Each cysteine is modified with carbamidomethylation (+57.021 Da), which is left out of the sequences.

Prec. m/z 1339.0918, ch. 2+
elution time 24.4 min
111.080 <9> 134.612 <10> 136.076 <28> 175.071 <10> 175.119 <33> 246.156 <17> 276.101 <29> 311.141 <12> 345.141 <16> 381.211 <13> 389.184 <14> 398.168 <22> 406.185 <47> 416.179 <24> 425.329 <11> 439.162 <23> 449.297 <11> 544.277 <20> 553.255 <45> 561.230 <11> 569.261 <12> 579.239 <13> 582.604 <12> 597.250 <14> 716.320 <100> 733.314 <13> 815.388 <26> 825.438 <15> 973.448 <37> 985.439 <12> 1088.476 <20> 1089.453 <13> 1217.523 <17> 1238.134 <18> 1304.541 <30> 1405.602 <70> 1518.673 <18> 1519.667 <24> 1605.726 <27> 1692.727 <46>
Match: SSSTAYM[Oxidation]QLSSLTSEDSAVYFCAR - 99%
Mods: oxidation on M7 | Mass error: +0.3 ppm | Matched intensity: 79% | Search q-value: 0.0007 | Measured neutral mass: 2676.169 Da | Residues the ladder does not order: S3-Y6, M7-L9, S17-A18
Peak assignments: y5 at 716.320, y12 at 1405.602, y3 at 406.185, y15 at 1692.727, y4 at 553.255, y8 at 973.448, y1 at 175.119, y11 at 1304.541, internal M[Oxidation]Q at 276.101, imm(Y) at 136.076, y14 at 1605.726, y6 at 815.388, y13 M+1 at 1519.667, b5-H2O at 416.179, internal YM[Oxidation]Q at 439.162, y9 at 1088.476, y13 at 1518.673, y2 at 246.156, y10 at 1217.523, b4-H2O at 345.141, internal M[Oxidation]QL at 389.184, b6 at 597.250, b6-H2O at 579.239, b9 at 985.439, b2 at 175.071

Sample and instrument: Enzyme used for proteolysis: trypsin. Acquisition details: instrument Q Exactive HF, fragmentation HCD.